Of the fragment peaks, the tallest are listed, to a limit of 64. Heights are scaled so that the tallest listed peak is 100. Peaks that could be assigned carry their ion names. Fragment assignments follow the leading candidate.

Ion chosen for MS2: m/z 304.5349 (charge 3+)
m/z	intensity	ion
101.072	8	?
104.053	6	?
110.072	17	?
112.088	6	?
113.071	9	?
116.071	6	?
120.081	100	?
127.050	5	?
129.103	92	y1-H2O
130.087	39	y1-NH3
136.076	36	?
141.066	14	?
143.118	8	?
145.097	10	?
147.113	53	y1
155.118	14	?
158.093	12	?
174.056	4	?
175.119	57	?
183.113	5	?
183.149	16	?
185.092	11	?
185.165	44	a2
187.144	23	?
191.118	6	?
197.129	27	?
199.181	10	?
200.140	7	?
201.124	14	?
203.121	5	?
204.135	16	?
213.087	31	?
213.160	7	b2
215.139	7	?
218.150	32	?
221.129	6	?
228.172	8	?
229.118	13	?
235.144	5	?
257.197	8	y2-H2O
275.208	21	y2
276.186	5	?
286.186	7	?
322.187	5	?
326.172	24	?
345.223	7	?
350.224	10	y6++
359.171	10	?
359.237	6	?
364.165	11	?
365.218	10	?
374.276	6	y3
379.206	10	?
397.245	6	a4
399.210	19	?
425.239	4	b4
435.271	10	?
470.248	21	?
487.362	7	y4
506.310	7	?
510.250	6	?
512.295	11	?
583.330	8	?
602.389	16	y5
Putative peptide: IVPDLVKK (0.99)
Molecular formula: C43H78N10O11
Monoisotopic mass: 910.5852 Da
Mass error: -2.5 ppm
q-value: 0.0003
Protein's organism: Neurospora crassa
Precursor neutral mass: 910.583 Da

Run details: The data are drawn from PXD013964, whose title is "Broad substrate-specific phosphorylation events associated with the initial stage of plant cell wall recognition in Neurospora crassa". Sample: Neurospora crassa. Proteins were proteolysed with trypsin. Run on Q Exactive.